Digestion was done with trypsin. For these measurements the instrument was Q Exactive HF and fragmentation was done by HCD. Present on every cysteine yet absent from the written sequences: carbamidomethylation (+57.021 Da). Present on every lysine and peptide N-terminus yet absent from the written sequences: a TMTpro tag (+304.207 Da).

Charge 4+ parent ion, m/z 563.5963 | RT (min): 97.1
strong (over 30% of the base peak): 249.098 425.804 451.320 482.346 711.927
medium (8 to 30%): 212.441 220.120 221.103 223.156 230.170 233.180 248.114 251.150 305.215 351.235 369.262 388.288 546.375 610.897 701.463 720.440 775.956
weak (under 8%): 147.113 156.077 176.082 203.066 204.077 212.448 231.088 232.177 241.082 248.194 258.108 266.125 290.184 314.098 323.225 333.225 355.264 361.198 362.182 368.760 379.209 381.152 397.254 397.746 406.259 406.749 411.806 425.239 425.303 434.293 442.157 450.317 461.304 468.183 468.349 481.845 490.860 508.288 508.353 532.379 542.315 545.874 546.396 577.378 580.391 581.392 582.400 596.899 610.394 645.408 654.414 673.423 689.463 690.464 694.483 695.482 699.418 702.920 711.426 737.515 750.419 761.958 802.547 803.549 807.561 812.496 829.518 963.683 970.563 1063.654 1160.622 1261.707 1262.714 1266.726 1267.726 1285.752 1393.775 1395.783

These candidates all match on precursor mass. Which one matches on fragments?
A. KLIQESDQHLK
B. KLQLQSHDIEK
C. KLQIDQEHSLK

A - KLIQESDQHLK.

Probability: 0.99
Fragment matches: 451.320 = y1 | 711.927 = b7^2+ | 425.804 = b2^2+ | 482.346 = b3^2+ | 546.375 = b4^2+ | 369.262 = b1^2+ | 775.956 = b8^2+ | 610.897 = b5^2+ | 305.215 = whole tag | 351.235 = y3^2+ | 701.463 = y3 | 223.156 = internal HL-CO | 251.150 = internal HL | 654.414 = b6^2+ | 406.749 = y4-NH3^2+ | 737.515 = b1 | 702.920 = b7-H2O^2+ | 266.125 = internal QH | 812.496 = y4-NH3 | 258.108 = internal QE | 203.066 = internal SD | 434.293 = y1-NH3 | 546.396 = y2-H2O | 963.683 = b3 | 379.209 = internal QHL | 381.152 = internal DQH | 1160.622 = y7 | 468.183 = internal SDQH | 645.408 = b6-H2O^2+ | 829.518 = y4